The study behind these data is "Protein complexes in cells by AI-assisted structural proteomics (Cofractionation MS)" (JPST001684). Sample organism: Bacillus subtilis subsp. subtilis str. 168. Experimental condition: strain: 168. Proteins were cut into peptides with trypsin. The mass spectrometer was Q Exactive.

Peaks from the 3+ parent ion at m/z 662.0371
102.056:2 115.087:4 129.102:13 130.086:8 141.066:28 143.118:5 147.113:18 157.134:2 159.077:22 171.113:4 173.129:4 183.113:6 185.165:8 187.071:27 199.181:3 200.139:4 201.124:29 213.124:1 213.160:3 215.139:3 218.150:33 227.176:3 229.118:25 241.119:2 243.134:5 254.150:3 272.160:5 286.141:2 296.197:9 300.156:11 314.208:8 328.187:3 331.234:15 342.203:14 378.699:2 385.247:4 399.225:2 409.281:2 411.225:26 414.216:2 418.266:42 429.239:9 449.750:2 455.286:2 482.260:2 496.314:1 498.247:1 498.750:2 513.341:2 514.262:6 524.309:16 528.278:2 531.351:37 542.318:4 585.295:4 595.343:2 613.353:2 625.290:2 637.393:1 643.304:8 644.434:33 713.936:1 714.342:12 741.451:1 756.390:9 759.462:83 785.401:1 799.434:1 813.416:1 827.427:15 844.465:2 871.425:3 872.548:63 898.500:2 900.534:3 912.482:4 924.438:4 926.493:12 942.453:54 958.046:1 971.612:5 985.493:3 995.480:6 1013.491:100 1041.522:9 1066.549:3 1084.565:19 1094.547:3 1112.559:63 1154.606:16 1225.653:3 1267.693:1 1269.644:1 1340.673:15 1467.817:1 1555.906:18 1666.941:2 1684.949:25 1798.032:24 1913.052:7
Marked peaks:
y1 +K: 147.113
y2 +A: 218.150
y3 +I: 331.234
y4 +S: 418.266
y5 +L: 531.351
y6 +I: 644.434
y7 +D: 759.462
y8 +L: 872.548
y9 +V: 971.612
y13²⁺: 713.936
y14 +E: 1555.906
y15 +E: 1684.949
y16 +L: 1798.032
y17 +D: 1913.052
b2 +AD: 187.071
b3 +L: 300.156
b6 +EER: 714.342
b7 +L: 827.427
b7²⁺: 414.216
b8 +D: 942.453
b9 +A: 1013.491
b10 +V: 1112.559
b11 +L: 1225.653
b12 +D: 1340.673
y1-H2O: 129.102
y1-NH3: 130.086
y2-H2O: 200.139
y2-NH3: 201.124
y3-NH3: 314.208
y5-H2O: 513.341
y7-H2O: 741.451
y15-H2O: 1666.941
b8-H2O: 924.438
b9-H2O: 995.480
b9-H2O²⁺: 498.247
b10-H2O: 1094.547
a2: 159.077
a3: 272.160
a7: 799.434
a9: 985.493
a10: 1084.565
int AV-CO: 143.118
int AV: 171.113
int VL-CO: 185.165
int IL-CO: 199.181
int VL: 213.160
int LE-CO: 215.139
int IL: 227.176
int DL: 229.118
int LE: 243.134
int DAV: 286.141
int VLD: 328.187
int LDI: 342.203
int LSIA: 385.247
int LDAV: 399.225
int LDIL: 455.286
int ERLD: 514.262
int LEER: 528.278
immonium E: 102.056
b9-H2O²⁺ 13C: 498.750
Rank 1: ADLEERLDAVLDILSIAK
Estimated confidence: toss-up, 50%
Close rivals: ADLEERLDAVLDIISIAK (toss-up, 50%)
Neutral mass: 1983.089 Da